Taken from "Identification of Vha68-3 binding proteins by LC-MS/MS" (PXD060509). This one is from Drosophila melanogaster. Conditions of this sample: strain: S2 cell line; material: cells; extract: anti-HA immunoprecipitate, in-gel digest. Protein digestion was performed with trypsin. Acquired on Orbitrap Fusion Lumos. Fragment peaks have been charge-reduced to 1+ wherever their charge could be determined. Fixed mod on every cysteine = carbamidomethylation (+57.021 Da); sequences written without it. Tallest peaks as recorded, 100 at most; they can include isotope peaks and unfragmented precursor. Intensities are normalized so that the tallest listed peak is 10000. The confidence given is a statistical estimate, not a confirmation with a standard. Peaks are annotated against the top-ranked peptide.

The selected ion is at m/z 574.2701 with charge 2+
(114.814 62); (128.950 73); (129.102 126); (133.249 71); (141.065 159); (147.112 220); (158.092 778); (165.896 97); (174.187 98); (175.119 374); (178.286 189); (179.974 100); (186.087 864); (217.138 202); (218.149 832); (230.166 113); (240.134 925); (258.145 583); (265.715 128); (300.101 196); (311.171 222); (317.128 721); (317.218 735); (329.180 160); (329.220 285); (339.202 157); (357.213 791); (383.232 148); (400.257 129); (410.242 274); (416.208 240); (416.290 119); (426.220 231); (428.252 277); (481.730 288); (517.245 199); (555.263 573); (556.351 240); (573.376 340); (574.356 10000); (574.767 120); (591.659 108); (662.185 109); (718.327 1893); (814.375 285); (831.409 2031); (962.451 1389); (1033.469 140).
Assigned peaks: 175.119 y1 | 426.220 y3 | 555.263 y4 | 718.327 y5 | 831.409 y6 | 416.208 y6++ | 962.451 y7 | 481.730 y7++ | 517.245 y8++ | 186.087 b2 | 317.128 b3 | 300.101 b3-NH3 | 158.092 a2
Peptide call: NAMLYENHR
P(correct): 0.99
PTMs: none
Molecular formula: C48H74N16O15S
Calculated monoisotopic mass: 1146.5240 Da
Bonds covered: 7 of 8
Source protein: Ciz1 zinc finger protein, isoform A (Ciz1, Q9VT61)
Species: Drosophila melanogaster
Precursor neutral mass: 1146.526 Da
Residues whose order the peaks leave open: N7-H8